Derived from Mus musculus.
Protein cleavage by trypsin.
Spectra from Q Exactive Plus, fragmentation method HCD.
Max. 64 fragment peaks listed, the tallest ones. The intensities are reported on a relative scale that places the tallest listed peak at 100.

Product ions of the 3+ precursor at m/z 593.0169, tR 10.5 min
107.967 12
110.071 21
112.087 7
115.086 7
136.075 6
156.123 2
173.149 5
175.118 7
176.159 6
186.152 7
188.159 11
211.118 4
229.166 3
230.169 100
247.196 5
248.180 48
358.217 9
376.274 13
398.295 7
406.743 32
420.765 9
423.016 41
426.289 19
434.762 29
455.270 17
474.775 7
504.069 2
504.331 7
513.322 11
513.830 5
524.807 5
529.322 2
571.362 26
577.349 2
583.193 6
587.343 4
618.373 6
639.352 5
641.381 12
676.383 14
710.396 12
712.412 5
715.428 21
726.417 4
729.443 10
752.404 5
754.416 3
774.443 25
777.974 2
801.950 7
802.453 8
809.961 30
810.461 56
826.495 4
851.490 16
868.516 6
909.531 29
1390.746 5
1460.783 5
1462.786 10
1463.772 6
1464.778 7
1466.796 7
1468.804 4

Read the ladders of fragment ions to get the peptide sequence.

Taking the precursor at m/z 593.0169 with its charge of 3+, we get a neutral mass of 1776.029 Da.

We read the y series from the C-terminus, starting from water plus a proton (19.018):
y1 376.274: +357.256 = K(+229.16)
y2 504.331: +128.057 = Q
y3 618.373: +114.042 = N
y4 715.428: +97.055 = P
y6 909.531: +194.103 = tentatively P + P
The whole peptide (MH+) lies 867.51 above the last y ion, matching residues left unassigned

b series read N-terminus first; origin at a proton (1.007):
b2 426.289: +425.282 = tentatively P + V, after taking off the terminal +229.16, order unknown
b3 513.322: +87.033 = S
b4 641.381: +128.059 = Q
b5 712.412: +71.031 = A
b6 868.516: +156.104 = R

These singly charged ions give only part of the sequence: <gap 425.282>SQAR<gap 194.103>PNQK[TMT6plex].

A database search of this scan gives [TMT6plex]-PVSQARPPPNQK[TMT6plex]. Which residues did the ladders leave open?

The gap of 425.282 is [TMT6plex]-PV, calculated 425.284.
The gap of 194.103 is PP, calculated 194.106.
Total: 1776.041 Da calculated, 1776.029 Da from the precursor.

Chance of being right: 0.99
Identified fragments: imm R-NH3 = 112.09, whole tag = 230.17, y4^2+ = 358.22, y1 = 376.27, a2 = 398.30, y5^2+ = 406.74, b2 = 426.29, b6^2+ = 434.76, y6^2+ = 455.27, b7-NH3^2+ = 474.78, y2 = 504.33, b3 = 513.32, y7-NH3^2+ = 524.81, precursor-NH3^3+ = 587.34, y3 = 618.37, b4 = 641.38, y10^2+ = 676.38, b5 = 712.41, y4 = 715.43, b6-NH3 = 851.49, b6 = 868.52, y6 = 909.53